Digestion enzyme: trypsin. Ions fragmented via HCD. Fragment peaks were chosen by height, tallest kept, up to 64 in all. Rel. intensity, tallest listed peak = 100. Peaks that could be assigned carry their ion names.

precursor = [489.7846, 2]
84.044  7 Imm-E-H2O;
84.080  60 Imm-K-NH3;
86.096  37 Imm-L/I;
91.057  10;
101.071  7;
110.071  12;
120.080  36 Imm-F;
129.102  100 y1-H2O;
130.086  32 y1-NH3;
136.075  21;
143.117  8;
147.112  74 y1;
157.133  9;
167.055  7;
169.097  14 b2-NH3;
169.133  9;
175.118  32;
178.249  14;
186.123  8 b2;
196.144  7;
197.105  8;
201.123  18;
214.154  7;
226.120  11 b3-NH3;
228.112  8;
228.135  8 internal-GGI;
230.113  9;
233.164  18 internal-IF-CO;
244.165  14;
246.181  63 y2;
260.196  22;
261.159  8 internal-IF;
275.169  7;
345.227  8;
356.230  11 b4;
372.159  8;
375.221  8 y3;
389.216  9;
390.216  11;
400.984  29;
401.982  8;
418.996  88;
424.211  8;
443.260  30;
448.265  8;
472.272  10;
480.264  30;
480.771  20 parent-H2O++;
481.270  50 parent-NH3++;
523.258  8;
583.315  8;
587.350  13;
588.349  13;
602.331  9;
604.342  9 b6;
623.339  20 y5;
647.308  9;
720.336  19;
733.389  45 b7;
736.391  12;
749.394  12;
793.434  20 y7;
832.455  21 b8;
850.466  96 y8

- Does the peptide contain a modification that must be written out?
  No reportable modification.

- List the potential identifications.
  KGGIFTEVK
Estimated confidence: 0.99